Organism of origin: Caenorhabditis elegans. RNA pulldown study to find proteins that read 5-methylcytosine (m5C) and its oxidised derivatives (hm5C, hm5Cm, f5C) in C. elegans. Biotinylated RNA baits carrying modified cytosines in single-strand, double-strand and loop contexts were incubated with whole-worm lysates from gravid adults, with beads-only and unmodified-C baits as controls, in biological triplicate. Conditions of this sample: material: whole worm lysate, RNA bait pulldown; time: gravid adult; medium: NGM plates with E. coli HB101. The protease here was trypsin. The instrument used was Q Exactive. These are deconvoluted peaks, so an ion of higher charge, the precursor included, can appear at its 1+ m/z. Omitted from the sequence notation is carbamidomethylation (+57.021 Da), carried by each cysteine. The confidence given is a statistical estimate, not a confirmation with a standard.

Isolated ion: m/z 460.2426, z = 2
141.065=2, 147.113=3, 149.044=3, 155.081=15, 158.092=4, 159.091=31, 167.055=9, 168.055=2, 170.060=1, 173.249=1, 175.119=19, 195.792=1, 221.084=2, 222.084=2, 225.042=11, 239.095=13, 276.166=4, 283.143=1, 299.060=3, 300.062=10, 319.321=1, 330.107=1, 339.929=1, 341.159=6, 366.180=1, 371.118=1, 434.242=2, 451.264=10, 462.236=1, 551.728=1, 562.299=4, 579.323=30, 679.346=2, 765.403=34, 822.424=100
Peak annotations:
155.081,b2
158.092,y1-NH3
159.091,immonium W
175.119,y1
341.159,b3
434.242,y3-NH3
451.264,y3
562.299,y4-NH3
579.323,y4
765.403,y5
822.424,y6
Leading candidate: PGWQYLR (prob. 0.99)
Elemental formula: C44H62N12O10
Monoisotopic mass: 918.4712 Da
Precursor error: -0.6 ppm
Matched intensity: 76%
Bond coverage: 5 of 6
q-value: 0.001
Source protein: Myosin-4 (unc-54, P02566)
Location: 7-13
Species: Caenorhabditis elegans
Precursor neutral mass: 918.471 Da